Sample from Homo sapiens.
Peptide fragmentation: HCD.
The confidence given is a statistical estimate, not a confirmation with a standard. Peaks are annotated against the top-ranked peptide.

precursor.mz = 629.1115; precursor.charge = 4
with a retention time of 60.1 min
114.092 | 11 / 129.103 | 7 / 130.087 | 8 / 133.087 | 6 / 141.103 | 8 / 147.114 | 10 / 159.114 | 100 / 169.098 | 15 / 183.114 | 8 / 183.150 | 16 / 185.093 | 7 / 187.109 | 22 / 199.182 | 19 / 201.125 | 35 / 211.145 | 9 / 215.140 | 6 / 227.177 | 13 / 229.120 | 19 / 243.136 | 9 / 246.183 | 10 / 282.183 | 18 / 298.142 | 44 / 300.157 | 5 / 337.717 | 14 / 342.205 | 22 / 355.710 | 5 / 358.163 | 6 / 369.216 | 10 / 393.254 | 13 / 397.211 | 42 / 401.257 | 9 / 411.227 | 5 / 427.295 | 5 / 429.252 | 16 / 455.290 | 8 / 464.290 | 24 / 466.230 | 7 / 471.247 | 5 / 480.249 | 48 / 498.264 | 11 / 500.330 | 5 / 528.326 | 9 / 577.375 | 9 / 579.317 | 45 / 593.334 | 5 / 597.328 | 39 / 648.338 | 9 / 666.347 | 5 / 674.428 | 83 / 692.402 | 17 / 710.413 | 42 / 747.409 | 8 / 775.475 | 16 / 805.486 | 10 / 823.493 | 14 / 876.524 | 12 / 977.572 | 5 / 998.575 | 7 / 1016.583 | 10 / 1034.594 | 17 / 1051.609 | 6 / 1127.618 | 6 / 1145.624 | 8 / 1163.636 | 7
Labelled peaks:
147.114,y1
246.183,y2
393.254,y3
464.290,y4
577.375,y5
674.428,y6
337.717,y6²⁺
775.475,y7
876.524,y8
977.572,y9
1034.594,y10
1163.636,y11
187.109,b2
129.103,y1-H2O
130.087,y1-NH3
1016.583,y10-H2O
1145.624,y11-H2O
169.098,b2-H2O
466.230,b5-H2O
666.347,b7-H2O
159.114,a2
282.183,internal PIA
298.142,internal PAE
300.157,internal AEV
342.205,internal LLD
358.163,internal DIE
397.211,internal VPAE
427.295,internal TVIL
429.252,internal PIAF
455.290,internal ILLD
471.247,internal LDIE
597.328,internal PAEVTV
Candidate: SVPAEVTVILLDIEGTTTPIAFVK
Match probability: 0.99
Mods: none | Formula: C116H193N25O36 | Intensity explained: 58% | Cleavages seen: 12 of 23 | Measured neutral mass: 2512.417 Da | Order not fixed by the main ion series: S1-V2, P3-I13